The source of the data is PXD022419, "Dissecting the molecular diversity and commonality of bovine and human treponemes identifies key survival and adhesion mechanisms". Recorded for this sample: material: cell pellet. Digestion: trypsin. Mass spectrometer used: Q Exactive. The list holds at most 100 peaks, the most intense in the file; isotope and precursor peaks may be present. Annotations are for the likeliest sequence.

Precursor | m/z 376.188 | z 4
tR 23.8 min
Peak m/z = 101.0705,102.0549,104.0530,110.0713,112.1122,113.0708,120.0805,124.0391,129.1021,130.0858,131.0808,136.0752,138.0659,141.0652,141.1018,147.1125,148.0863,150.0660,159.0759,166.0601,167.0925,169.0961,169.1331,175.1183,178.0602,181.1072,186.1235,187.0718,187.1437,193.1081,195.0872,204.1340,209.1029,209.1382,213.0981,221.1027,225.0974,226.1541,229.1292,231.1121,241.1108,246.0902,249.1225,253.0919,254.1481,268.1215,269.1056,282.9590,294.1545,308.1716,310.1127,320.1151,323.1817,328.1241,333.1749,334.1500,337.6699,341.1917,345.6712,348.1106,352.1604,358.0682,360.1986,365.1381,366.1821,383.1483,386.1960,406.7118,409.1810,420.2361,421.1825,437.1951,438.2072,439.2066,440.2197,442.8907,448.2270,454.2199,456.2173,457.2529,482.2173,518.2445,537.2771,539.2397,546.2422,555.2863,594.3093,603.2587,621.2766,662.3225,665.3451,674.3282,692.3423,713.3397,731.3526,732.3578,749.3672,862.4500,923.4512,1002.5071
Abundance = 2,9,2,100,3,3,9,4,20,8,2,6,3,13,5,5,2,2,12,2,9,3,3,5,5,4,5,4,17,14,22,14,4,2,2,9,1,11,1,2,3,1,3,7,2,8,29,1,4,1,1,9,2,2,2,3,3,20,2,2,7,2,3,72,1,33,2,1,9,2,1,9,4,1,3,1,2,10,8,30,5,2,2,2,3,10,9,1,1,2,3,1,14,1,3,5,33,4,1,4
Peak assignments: 147.1125: y1 +K, 204.1340: y2 +G, 341.1917: y3 +H, 456.2173: y4 +D, 555.2863: y5 +V, 692.3423: y6 +H, 749.3672: y7 +G, 862.4500: y8 +I, 269.1056: b2 +HM, 383.1483: b3 +N, 482.2173: b4 +V, 539.2397: b5 +G, 129.1021: y1-H2O, 130.0858: y1-NH3, 186.1235: y2-H2O, 323.1817: y3-H2O, 438.2072: y4-H2O, 537.2771: y5-H2O, 674.3282: y6-H2O, 337.6699: y6-H2O^2+, 731.3526: y7-H2O, 366.1821: y7-H2O^2+, 1002.5071: y10-H2O, 365.1381: b3-H2O, 241.1108: a2, 454.2199: a4, 131.0808: internal GT-CO, 141.0652: internal GT-H2O, 159.0759: internal GT, 167.0925: internal GH-CO, 195.0872: internal GH, 225.0974: internal DH-CO, 246.0902: internal MN, 253.0919: internal DH, 294.1545: internal GHV, 308.1716: internal IGH, 310.1127: internal DHG, 352.1604: internal HVD, 409.1810: internal GHVD, 104.0530: immonium M, 110.0713: immonium H, 439.2066: y4-H2O M+1
Peptide call: HMNVGTIGHVDHGK
Confidence: 99%
Theoretical neutral mass: 1500.7256 Da
Bonds covered: 12 of 13
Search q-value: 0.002
Observed mass: 1500.723 Da
Cleavage: one end was not made by the enzyme
Stretches of unproven order: H1-M2